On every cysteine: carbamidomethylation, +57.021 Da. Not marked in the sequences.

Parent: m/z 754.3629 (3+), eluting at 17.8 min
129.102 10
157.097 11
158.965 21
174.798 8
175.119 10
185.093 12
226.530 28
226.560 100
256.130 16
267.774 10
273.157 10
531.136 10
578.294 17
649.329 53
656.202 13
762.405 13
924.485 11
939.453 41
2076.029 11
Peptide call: SPAQPDRGEATTSSNIATSQSR, 90%
Modifications: none
Formula: C89H149N31O38
Precursor error: -0.5 ppm
Backbone bonds with an ion: 7 of 21
Residues whose order the peaks leave open: S1-P2, P5-N15, T18-S21
Assigned peaks:
129.102 10 n/a
157.097 11 a(2)
158.965 21 n/a
174.798 8 n/a
175.119 10 y(1)
185.093 12 b(2)
226.530 28 n/a
226.560 100 n/a
256.130 16 b(3)
267.774 10 n/a
273.157 10 n/a
531.136 10 n/a
578.294 17 y(5)
649.329 53 y(6)
656.202 13 n/a
762.405 13 y(7)
924.485 11 n/a
939.453 41 y(18)(2+)
2076.029 11 n/a

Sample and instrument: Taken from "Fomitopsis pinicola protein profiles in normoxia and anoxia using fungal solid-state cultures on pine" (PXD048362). Sample source (organism): Fomitopsis pinicola. The protein sample was treated with trypsin for digestion. Instrument for these spectra: Orbitrap Exploris 480.